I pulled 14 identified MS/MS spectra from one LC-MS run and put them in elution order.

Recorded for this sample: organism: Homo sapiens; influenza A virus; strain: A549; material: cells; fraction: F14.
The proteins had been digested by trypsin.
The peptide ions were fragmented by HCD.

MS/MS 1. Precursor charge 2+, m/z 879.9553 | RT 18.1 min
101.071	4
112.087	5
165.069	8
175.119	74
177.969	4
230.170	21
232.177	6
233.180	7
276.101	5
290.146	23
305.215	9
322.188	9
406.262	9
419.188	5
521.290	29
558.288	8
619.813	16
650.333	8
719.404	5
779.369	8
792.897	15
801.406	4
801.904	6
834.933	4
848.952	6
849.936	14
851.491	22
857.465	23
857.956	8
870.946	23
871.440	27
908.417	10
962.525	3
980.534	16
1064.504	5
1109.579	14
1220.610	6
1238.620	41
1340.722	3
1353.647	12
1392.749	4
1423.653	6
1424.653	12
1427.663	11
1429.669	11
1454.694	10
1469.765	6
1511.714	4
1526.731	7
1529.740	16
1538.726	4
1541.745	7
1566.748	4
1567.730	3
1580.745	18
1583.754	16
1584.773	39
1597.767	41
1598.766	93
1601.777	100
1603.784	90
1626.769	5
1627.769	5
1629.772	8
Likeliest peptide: (tmtpro)-TDEEEK(tmtpro)EDR
Reliability: 0.99
Peaks accounted for: 112.087 is Imm-R-NH3, 175.119 is y1, 290.146 is y2, 305.215 is tag ion, 406.262 is b1, 419.188 is y3, 521.290 is b2, 619.813 is y7++, 650.333 is b3, 779.369 is b4, 792.897 is b8++, 851.491 is y4, 870.946 is parent-H2O++, 871.440 is parent-NH3++, 908.417 is b5, 962.525 is y5-H2O, 980.534 is y5, 1109.579 is y6, 1220.610 is y7-H2O, 1238.620 is y7, 1340.722 is b6, 1353.647 is y8, 1469.765 is b7

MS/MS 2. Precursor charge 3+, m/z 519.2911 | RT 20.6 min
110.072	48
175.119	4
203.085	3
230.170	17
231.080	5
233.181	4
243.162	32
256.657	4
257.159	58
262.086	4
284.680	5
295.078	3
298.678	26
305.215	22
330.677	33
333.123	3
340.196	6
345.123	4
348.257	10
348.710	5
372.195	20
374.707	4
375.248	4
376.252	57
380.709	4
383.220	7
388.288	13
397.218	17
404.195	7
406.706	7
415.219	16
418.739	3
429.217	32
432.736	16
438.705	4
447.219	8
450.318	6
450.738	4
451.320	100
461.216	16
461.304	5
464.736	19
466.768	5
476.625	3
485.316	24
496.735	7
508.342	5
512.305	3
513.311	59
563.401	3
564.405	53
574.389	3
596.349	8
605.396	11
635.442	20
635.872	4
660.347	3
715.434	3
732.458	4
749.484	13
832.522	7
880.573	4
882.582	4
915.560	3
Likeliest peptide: (tmtpro)-AHM(ox)M(ox)NAIK(tmtpro)
Reliability: 0.99
Peaks accounted for: 110.072 is Imm-H, 257.159 is b2++, 262.086 is M(ox)N internal, 295.078 is M(ox)M(ox) internal, 305.215 is tag ion, 330.677 is b3++, 333.123 is M(ox)NA internal, 348.257 is a1, 375.248 is y4++, 376.252 is b1, 404.195 is b4++, 451.320 is y1, 461.216 is b5++, 485.316 is a2, 496.735 is b6++, 513.311 is b2, 564.405 is y2, 596.349 is b3-CH4SO, 635.442 is y3, 660.347 is b3, 732.458 is y4-NH3, 749.484 is y4, 832.522 is y5-CH4SO

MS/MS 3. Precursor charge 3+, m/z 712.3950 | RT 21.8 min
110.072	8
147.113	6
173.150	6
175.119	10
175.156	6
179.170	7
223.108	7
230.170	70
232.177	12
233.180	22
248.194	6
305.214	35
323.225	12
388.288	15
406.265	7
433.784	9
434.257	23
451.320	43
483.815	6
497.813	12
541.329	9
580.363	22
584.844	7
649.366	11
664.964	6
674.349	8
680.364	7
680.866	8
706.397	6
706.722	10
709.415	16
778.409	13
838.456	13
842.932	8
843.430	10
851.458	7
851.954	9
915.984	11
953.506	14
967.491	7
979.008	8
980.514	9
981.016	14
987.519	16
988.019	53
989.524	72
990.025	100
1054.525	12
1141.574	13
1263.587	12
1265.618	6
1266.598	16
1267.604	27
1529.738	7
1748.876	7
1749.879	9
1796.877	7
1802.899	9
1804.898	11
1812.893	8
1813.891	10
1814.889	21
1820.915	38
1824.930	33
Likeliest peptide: (tmtpro)-EK(tmtpro)QSSEEEEK(tmtpro)
Reliability: 0.99
Peaks accounted for: 305.214 is tag ion, 406.265 is a1, 433.784 is b2++, 434.257 is b1, 451.320 is y1, 497.813 is b3++, 541.329 is b4++, 580.363 is y2, 584.844 is b5++, 649.366 is b6++, 706.397 is parent-H2O+++, 706.722 is parent-NH3+++, 778.409 is b8++, 838.456 is y4, 842.932 is b9++, 843.430 is b9++ iso1, 851.458 is y9++, 851.954 is y9++ iso1, 967.491 is y5, 1054.525 is y6

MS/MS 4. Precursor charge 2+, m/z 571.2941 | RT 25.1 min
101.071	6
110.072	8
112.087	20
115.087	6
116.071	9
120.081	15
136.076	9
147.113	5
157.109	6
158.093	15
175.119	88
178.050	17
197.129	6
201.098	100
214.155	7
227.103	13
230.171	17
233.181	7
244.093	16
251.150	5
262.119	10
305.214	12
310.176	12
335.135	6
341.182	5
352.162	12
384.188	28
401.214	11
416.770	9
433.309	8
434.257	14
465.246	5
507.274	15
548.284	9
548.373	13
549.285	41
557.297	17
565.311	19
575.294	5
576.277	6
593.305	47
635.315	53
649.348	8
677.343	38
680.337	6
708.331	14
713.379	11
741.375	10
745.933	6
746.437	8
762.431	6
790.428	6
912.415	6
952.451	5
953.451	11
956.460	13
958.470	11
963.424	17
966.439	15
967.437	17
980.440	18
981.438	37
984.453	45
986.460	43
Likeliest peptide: (tmtpro)-SDSFPER
Reliability: 0.90
Peaks accounted for: 112.087 is Imm-R-NH3, 120.081 is Imm-F, 157.109 is y1-H2O, 158.093 is y1-NH3, 175.119 is y1, 305.214 is tag ion, 384.188 is y3-NH3, 401.214 is y3, 507.274 is b2, 548.284 is y4, 635.315 is y5, 713.379 is a4, 741.375 is b4

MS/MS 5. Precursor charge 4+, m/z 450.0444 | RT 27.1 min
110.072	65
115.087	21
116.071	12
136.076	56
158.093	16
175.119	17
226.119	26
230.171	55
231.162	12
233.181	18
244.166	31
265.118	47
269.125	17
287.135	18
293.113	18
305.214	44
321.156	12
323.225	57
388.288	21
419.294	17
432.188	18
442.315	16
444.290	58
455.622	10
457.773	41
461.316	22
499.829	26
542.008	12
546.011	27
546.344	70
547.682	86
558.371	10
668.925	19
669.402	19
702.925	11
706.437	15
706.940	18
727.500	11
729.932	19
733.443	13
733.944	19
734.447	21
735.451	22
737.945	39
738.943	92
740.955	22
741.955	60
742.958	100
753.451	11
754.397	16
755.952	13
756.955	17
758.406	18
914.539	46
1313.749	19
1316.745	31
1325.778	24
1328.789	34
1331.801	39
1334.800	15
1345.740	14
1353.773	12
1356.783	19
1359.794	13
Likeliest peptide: (tmtpro)-RPQIDK(tmtpro)K(tmtpro)
Reliability: 0.90
Peaks accounted for: 231.162 is b1++, 305.214 is tag ion, 442.315 is y2++, 457.773 is b5++, 461.316 is b1, 499.829 is y3++, 558.371 is b2, 668.925 is y6++, 669.402 is b3-NH3, 914.539 is b5

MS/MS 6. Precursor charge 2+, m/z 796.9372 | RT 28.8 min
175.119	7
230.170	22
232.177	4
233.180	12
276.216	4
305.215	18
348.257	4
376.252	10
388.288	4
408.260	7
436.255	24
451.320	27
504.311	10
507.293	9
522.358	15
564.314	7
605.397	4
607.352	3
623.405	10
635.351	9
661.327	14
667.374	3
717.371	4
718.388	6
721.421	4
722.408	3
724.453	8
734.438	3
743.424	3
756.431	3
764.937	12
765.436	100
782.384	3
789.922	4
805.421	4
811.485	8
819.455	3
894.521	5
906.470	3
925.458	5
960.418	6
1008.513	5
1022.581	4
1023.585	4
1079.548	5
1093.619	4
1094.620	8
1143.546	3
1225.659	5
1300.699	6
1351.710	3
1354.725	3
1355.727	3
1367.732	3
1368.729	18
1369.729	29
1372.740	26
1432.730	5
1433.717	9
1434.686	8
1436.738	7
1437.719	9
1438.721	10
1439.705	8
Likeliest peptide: (tmtpro)-MAGAM(ox)STTAK(tmtpro)
Reliability: 0.99
Peaks accounted for: 305.215 is tag ion, 408.260 is a1, 436.255 is b1, 451.320 is y1, 507.293 is b2, 522.358 is y2, 564.314 is b3, 605.397 is y3-H2O, 607.352 is a4, 623.405 is y3, 635.351 is b4, 718.388 is b5-CH4SO, 724.453 is y4, 764.937 is parent-CH4SO++, 782.384 is b5, 805.421 is b6-CH4SO, 811.485 is y5, 894.521 is y6-CH4SO, 906.470 is b7-CH4SO, 1022.581 is y8-CH4SO, 1023.585 is y8-CH4SO iso1, 1093.619 is y9-CH4SO

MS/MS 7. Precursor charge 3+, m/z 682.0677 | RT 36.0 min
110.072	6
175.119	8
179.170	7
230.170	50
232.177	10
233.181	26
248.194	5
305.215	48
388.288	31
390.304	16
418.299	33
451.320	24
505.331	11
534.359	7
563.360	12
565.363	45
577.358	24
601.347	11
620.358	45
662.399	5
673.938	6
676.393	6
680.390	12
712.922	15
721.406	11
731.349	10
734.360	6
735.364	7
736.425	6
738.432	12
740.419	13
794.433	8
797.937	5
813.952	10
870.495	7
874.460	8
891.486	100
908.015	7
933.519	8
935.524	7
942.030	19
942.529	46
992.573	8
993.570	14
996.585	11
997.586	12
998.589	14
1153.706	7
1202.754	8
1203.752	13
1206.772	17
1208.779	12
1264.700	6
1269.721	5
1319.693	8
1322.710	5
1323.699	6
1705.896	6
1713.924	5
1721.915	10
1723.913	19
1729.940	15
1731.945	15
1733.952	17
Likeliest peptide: (tmtpro)-LSDTK(tmtpro)PNDNK(tmtpro)
Reliability: 0.99
Peaks accounted for: 305.215 is tag ion, 390.304 is a1, 418.299 is b1, 451.320 is y1, 505.331 is b2, 565.363 is y2, 577.358 is b5++, 620.358 is b3, 662.399 is y6++, 676.393 is parent-NH3+++, 680.390 is y3, 712.922 is y7++, 721.406 is b4, 740.419 is b8++, 794.433 is y4, 813.952 is y9++, 874.460 is y5-NH3, 891.486 is y5, 1153.706 is b5

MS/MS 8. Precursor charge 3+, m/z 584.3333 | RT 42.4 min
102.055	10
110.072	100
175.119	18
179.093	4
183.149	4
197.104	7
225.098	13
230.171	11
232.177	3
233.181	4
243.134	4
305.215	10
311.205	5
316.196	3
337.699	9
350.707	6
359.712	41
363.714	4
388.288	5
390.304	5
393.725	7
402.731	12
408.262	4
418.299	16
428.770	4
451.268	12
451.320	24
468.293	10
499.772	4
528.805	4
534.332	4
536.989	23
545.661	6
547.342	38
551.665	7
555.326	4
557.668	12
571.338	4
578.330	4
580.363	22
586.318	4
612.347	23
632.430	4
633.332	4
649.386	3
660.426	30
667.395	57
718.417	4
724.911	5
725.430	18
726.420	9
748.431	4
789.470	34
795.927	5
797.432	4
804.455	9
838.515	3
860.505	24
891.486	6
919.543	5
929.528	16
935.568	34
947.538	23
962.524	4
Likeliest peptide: (tmtpro)-LEIEASHSEK(tmtpro)
Reliability: 0.99
Peaks accounted for: 102.055 is Imm-E, 110.072 is Imm-H, 197.104 is SH-CO internal, 225.098 is SH internal, 243.134 is EI internal, 305.215 is tag ion, 390.304 is a1, 393.725 is y4-H2O++, 402.731 is y4++, 418.299 is b1, 451.320 is y1, 547.342 is b2, 578.330 is parent-H2O+++, 580.363 is y2, 586.318 is b8++, 632.430 is a3, 649.386 is y3-H2O, 660.426 is b3, 667.395 is y3, 789.470 is b4, 804.455 is y4, 860.505 is b5, 891.486 is y5, 919.543 is a6, 929.528 is b6-H2O, 947.538 is b6, 962.524 is y6

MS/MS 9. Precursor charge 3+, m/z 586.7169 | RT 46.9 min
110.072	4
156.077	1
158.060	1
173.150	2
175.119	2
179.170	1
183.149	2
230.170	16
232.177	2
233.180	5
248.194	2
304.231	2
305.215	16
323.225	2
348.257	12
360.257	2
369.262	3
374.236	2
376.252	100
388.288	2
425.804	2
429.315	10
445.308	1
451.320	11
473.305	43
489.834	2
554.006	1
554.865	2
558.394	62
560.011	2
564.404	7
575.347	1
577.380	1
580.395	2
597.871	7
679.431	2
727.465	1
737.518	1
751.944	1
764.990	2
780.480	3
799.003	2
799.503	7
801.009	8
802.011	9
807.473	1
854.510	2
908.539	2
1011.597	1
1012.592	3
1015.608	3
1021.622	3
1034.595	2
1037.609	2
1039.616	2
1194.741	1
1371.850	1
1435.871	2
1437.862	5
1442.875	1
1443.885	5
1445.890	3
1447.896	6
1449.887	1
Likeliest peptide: (tmtpro)-K(tmtpro)LQTDIK(tmtpro)
Reliability: 0.90
Peaks accounted for: 305.215 is tag ion, 369.262 is b1++, 425.804 is b2++, 451.320 is y1, 489.834 is b3++, 564.404 is y2, 597.871 is b5++, 679.431 is y3, 737.518 is b1, 780.480 is y4, 908.539 is y5, 1021.622 is y6, 1194.741 is b5

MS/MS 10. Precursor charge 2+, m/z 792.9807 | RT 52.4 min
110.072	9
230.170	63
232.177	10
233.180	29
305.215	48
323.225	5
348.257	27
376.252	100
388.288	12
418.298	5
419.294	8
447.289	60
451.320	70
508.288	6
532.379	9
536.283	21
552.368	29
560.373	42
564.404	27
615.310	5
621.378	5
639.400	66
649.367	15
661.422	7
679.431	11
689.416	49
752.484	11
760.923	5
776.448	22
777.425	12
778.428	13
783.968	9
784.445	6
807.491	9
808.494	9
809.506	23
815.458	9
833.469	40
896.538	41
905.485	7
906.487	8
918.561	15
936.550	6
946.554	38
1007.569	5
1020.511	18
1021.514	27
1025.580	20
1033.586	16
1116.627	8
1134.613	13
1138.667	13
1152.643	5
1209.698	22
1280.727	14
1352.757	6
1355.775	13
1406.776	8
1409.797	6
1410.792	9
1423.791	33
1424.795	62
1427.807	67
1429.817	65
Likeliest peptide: (tmtpro)-AALESGISTK(tmtpro)
Reliability: 0.99
Peaks accounted for: 305.215 is tag ion, 348.257 is a1, 376.252 is b1, 419.294 is a2, 447.289 is b2, 451.320 is y1, 532.379 is a3, 552.368 is y2, 560.373 is b3, 639.400 is y3, 661.422 is a4, 689.416 is b4, 752.484 is y4, 776.448 is b5, 783.968 is parent-H2O++, 809.506 is y5, 815.458 is b6-H2O, 833.469 is b6, 896.538 is y6, 918.561 is a7, 946.554 is b7, 1007.569 is y7-H2O, 1025.580 is y7, 1033.586 is b8, 1116.627 is b9-H2O, 1138.667 is y8, 1209.698 is y9
Likely interfering peptide: (tmtpro)-AC(cam)LQQDLK(tmtpro), charge 2, m/z 792.46; its peaks: 536.283 is b2, 564.404 is y2, 649.367 is b3, 679.431 is y3, 777.425 is b4, 807.491 is y4, 905.485 is b5, 1020.511 is b6

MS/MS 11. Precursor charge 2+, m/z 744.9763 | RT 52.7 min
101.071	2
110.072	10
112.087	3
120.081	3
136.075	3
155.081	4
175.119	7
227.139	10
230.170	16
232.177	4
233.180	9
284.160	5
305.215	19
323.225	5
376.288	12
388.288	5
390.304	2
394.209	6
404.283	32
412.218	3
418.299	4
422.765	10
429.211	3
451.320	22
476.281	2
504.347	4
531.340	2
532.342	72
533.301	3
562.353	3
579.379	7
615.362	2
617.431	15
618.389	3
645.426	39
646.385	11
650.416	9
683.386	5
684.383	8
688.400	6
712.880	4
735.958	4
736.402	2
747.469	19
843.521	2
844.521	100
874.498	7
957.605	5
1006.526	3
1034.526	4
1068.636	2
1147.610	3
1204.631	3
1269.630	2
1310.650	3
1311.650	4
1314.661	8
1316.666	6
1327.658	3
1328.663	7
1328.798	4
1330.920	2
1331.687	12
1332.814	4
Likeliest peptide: (tmtpro)-VQIPPAQK(tmtpro)
Reliability: 0.99
Peaks accounted for: 101.071 is Imm-Q, 305.215 is tag ion, 376.288 is a1, 394.209 is PPAQ internal, 404.283 is b1, 422.765 is y5++, 451.320 is y1, 504.347 is a2, 532.342 is b2, 562.353 is y2-NH3, 579.379 is y2, 617.431 is a3, 645.426 is b3, 650.416 is y3, 747.469 is y4, 844.521 is y5, 957.605 is y6, 1068.636 is y7-NH3

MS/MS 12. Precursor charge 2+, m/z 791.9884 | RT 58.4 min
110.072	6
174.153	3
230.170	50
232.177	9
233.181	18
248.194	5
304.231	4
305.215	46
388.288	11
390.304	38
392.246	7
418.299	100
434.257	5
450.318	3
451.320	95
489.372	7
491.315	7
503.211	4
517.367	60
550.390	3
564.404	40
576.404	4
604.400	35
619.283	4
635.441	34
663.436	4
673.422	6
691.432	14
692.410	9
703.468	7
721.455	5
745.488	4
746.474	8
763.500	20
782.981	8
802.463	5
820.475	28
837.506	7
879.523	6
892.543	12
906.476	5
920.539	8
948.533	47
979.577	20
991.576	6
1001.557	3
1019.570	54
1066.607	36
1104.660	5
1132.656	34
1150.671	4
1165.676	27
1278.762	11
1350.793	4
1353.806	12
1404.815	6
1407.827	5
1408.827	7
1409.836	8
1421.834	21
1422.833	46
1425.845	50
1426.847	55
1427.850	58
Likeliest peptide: (tmtpro)-LVSSEQALK(tmtpro)
Reliability: 0.99
Peaks accounted for: 305.215 is tag ion, 390.304 is a1, 418.299 is b1, 451.320 is y1, 489.372 is a2, 517.367 is b2, 564.404 is y2, 576.404 is a3, 604.400 is b3, 635.441 is y3, 663.436 is a4, 673.422 is b4-H2O, 691.432 is b4, 745.488 is y4-H2O, 746.474 is y4-NH3, 763.500 is y4, 782.981 is parent-H2O++, 802.463 is b5-H2O, 820.475 is b5, 892.543 is y5, 920.539 is a6, 948.533 is b6, 979.577 is y6, 991.576 is a7, 1001.557 is b7-H2O, 1019.570 is b7, 1066.607 is y7, 1104.660 is a8, 1132.656 is b8, 1165.676 is y8

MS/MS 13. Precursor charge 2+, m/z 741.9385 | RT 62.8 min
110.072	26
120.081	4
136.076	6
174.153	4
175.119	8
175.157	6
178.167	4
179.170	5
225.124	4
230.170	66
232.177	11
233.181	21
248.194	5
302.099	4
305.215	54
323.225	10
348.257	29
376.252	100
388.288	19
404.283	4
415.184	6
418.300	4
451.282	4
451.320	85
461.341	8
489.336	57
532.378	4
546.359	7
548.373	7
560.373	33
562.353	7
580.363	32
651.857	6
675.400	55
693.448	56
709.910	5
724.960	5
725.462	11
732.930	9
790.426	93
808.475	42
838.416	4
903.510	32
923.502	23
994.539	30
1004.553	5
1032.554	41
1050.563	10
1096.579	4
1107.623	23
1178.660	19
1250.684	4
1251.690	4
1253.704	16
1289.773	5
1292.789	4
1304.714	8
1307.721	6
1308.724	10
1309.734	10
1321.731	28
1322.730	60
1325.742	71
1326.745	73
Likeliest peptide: (tmtpro)-ALADDLEK(tmtpro)
Reliability: 0.99
Peaks accounted for: 302.099 is ADD internal, 305.215 is tag ion, 348.257 is a1, 376.252 is b1, 415.184 is LADD internal, 451.320 is y1, 461.341 is a2, 489.336 is b2, 532.378 is a3, 560.373 is b3, 562.353 is y2-H2O, 580.363 is y2, 675.400 is b4, 693.448 is y3, 732.930 is parent-H2O++, 790.426 is b5, 808.475 is y4, 903.510 is b6, 923.502 is y5, 994.539 is y6, 1004.553 is a7, 1032.554 is b7, 1107.623 is y7

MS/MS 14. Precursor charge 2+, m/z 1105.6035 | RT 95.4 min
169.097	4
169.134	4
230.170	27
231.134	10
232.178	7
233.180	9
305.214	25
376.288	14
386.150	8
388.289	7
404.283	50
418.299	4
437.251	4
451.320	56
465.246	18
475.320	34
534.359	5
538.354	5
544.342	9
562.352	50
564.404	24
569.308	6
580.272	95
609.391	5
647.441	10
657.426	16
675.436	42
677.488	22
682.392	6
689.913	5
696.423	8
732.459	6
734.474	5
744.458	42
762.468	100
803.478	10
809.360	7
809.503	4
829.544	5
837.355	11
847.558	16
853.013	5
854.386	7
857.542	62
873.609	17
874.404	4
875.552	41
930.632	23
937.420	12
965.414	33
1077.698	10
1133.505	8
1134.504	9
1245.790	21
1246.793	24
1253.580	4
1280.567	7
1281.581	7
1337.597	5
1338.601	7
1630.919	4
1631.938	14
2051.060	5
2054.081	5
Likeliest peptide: (tmtpro)-C(cam)DPC(cam)QPAFGPVLLK(tmtpro)
Reliability: 0.99
Peaks accounted for: 305.214 is tag ion, 386.150 is PC(cam)Q internal, 437.251 is a1, 451.320 is y1, 465.246 is b1, 564.404 is y2, 569.308 is PAFGPV internal, 580.272 is b2, 677.488 is y3, 809.360 is a4, 837.355 is b4, 873.609 is y5, 930.632 is y6, 937.420 is a5, 965.414 is b5, 1077.698 is y7, 1133.505 is b7, 1134.504 is b7 iso1, 1245.790 is y9, 1246.793 is y9 iso1, 1280.567 is b8, 1281.581 is b8 iso1, 1337.597 is b9, 1338.601 is b9 iso1, 1630.919 is y12